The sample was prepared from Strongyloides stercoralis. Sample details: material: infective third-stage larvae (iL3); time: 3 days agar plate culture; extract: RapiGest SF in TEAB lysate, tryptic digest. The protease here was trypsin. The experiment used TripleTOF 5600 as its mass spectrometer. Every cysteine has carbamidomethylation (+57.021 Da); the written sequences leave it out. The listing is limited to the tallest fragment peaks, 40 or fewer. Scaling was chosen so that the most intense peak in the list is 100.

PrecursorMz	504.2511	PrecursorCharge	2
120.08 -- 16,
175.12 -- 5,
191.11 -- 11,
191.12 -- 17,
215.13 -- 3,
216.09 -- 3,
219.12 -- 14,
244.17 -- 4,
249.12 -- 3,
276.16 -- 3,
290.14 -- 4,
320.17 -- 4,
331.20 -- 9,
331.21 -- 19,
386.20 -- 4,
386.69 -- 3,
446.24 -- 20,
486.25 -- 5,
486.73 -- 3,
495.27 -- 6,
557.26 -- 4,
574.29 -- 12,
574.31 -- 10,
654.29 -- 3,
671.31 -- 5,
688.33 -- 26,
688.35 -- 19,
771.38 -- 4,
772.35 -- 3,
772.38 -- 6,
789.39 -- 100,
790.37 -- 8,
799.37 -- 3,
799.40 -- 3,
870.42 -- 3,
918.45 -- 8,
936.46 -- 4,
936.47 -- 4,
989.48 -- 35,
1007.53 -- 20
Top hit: AFTNQDGVR
Certainty: almost certain, 99%
Mods: none; Mass error: +4.4 ppm; Intensity explained: 61%; Cleavages seen: 7 of 8; Source protein: Profilin (A0A0K0DY39); Taxon: Strongyloides stercoralis; Measured neutral mass: 1006.488 Da; Order not fixed by the main ion series: G7-V8
Matched peaks: y1 = 175.12 | y3 = 331.21 | y4 = 446.24 | y5 = 574.29 | y6 = 688.33 | y7 = 789.39 | y8 = 936.46 | b2 = 219.12 | b3 = 320.17 | y5-NH3 = 557.26 | y6-NH3 = 671.31 | y7-H2O = 771.38 | y7-NH3 = 772.35 | y7-H2O^2 = 386.20 | y7-NH3^2 = 386.69 | y8-H2O = 918.45 | a2 = 191.12 | Imm-F = 120.08